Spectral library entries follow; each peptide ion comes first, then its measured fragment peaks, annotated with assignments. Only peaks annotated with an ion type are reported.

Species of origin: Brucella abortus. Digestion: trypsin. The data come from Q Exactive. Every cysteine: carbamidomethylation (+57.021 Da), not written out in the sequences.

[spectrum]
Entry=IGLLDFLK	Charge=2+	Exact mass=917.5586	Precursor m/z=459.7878
mass       height     ion
120.081    131        F immonium
129.103    76         y1-H2O
143.118    113        a2
147.114    146        y1
171.114    192        b2
242.185    26         y2-H2O
260.197    124        y2
284.197    98         b3
342.204    95         internal LLD
376.186    204        internal LDF
399.223    125        internal GLLD
407.266    292        y3
489.271    26         internal LLDF
522.293    258        y4
631.383    28         a6
635.375    315        y5
659.372    43         b6
748.462    203        y6
805.483    999        y7
Posterior probability: 99%

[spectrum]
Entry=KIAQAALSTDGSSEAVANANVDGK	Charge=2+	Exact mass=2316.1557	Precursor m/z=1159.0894
mass       height     ion
129.103    517        y1-H2O
204.135    558        y2
271.142    254        internal AQA
319.163    329        y3
512.318    255        b5
532.276    260        y5
583.358    334        b6
603.311    535        y6
696.440    706        b7
717.352    832        y7
783.474    210        b8
788.386    972        y8
887.453    272        y9
958.490    524        y10
999.543    292        b10
1150.570   239        precursor-NH3 2+
1151.073   543        precursor-NH3 2+ M+1
1318.623   796        y14
1433.645   244        y15
1529.776   510        b16
1534.710   289        y16
1621.747   999        y17
1734.790   282        y18
1876.896   222        y20
Posterior probability: 99%

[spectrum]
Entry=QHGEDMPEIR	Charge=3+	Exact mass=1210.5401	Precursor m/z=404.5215
mass       height     ion
158.093    205        y1-NH3
175.119    703        y1
248.114    227        b2-H2O
249.097    349        b2-NH3
257.654    276        y4 2+
266.126    169        b2
288.204    654        y2
323.173    115        y5 2+
417.246    349        y3
514.300    999        y4
549.208    395        b5-H2O
550.193    493        b5-NH3
Posterior probability: 99%